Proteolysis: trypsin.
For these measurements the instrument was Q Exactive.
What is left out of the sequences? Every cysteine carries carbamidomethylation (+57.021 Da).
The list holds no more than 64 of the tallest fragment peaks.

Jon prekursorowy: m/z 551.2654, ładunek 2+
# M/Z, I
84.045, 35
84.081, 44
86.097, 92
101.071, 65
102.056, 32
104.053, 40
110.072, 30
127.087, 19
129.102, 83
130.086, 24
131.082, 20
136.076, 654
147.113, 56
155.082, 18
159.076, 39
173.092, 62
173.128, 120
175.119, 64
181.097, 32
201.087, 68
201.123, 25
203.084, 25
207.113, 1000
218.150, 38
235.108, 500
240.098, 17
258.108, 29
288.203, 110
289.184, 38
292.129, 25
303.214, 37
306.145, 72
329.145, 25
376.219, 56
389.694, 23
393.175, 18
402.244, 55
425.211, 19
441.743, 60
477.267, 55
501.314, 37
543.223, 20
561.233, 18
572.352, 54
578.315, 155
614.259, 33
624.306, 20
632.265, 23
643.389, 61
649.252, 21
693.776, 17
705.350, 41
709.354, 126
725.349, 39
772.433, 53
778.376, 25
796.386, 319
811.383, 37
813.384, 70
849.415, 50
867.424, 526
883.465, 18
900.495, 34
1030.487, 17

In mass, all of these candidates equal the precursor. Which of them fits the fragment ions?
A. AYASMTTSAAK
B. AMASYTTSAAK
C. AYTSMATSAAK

A; AYASMTTSAAK. A count of matched b and y ions gives 13 for A, 8 for B and 8 for C.

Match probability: 99%
Labelled peaks: K-NH3 immonium = 84.081 | M immonium = 104.053 | y1-H2O = 129.102 | y1-NH3 = 130.086 | int(AS-CO) = 131.082 | Y immonium = 136.076 | y1 = 147.113 | int(AS) = 159.076 | y2-NH3 = 201.123 | a2 = 207.113 | y2 = 218.150 | b2 = 235.108 | y3 = 289.184 | b3 = 306.145 | y4 = 376.219 | y8-H2O 2+ = 389.694 | b4 = 393.175 | y9-H2O 2+ = 425.211 | y5 = 477.267 | y6 = 578.315 | y7 = 709.354 | y8-H2O = 778.376 | y8 = 796.386 | y9-H2O = 849.415 | y9 = 867.424 | y10 = 1030.487